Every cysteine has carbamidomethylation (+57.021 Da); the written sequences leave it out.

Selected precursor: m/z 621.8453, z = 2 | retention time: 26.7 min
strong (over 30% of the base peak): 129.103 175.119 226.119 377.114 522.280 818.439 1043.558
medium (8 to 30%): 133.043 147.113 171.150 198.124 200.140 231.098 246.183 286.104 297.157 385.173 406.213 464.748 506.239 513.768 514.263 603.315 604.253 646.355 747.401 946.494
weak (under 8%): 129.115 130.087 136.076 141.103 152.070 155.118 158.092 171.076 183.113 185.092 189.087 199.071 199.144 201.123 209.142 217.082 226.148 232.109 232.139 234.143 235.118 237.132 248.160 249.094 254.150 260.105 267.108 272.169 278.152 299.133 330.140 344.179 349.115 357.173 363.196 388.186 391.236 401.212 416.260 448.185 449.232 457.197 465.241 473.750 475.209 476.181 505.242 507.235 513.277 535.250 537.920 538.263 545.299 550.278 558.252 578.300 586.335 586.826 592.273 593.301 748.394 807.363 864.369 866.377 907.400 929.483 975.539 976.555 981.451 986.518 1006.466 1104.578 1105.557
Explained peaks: y1 +R = 175.119 | y3 +QL = 416.260 | y4 +E = 545.299 | y5 +T = 646.355 | y6 +T = 747.401 | y7 +A = 818.439 | y8 +Q = 946.494 | y8^2 = 473.750 | y9 +P = 1043.558 | y9^2 = 522.280 | y10^2 +K = 586.335 | b2 +AK = 200.140 | y1-NH3 = 158.092 | y7-NH3^2 = 401.212 | y8-NH3 = 929.483 | y8-H2O^2 = 464.748 | y8-NH3^2 = 465.241 | y9-H2O^2 = 513.277 | y9-NH3^2 = 513.768 | b2-NH3 = 183.113 | PQA internal = 297.157 | imm(R) = 129.115
What it could be:
1. AKPQATTEQLR (secure, 99%)
Formula: C52H91N17O18
Explained intensity: 41%
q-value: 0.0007
Measured neutral mass: 1241.676 Da
Residues the ladder does not order: Q9-L10

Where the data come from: organism=Bombyx mori. The sample: material: whole animal; time: pupa, day 3 post-pupation; stage: pupa. Proteolysis was carried out with trypsin. The instrument was Orbitrap Exploris 480, and the fragmentation method was HCD.